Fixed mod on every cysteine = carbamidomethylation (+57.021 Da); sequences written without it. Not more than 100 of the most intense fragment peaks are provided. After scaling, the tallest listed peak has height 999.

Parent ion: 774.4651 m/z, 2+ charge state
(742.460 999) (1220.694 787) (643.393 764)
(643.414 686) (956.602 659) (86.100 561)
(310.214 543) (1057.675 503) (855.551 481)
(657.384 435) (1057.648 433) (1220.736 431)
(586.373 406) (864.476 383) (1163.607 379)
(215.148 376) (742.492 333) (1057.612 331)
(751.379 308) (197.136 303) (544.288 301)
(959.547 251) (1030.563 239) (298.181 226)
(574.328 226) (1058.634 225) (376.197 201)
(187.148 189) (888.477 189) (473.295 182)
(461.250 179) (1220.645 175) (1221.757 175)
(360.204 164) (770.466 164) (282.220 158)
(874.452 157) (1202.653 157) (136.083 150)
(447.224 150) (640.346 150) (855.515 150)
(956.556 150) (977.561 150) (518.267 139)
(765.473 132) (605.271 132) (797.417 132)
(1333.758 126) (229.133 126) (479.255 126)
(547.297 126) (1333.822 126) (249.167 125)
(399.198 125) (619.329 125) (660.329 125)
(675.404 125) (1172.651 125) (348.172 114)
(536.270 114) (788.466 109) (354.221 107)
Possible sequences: {"LTIYTTLVGLLNAR": "99%"}
PTMs: none | Chemical formula: C71H122N18O20 | Error: +4.8 ppm | Stretches of unproven order: L1-T2, N12-R14
Peak identities: 360.204 = y3 +NAR; 473.295 = y4 +L; 586.373 = y5 +L; 643.393 = y6 +G; 742.460 = y7 +V; 855.551 = y8 +L; 956.602 = y9 +T; 1057.648 = y10 +T; 1220.694 = y11 +Y; 1333.822 = y12 +I; 229.133 = y2-NH3; 310.214 = b3-H2O; 574.328 = b5-H2O; 788.466 = b7-H2O; 187.148 = a2; 765.473 = parent-H2O(2+); 479.255 = int TIYT; 86.100 = Imm-L/I

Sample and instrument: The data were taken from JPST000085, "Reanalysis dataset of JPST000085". Sample: Homo sapiens. The sample: strain: 585A1 induced pluripotent stem cell line; material: cells. Digestion was done with trypsin. For these measurements the instrument was TripleTOF 5600.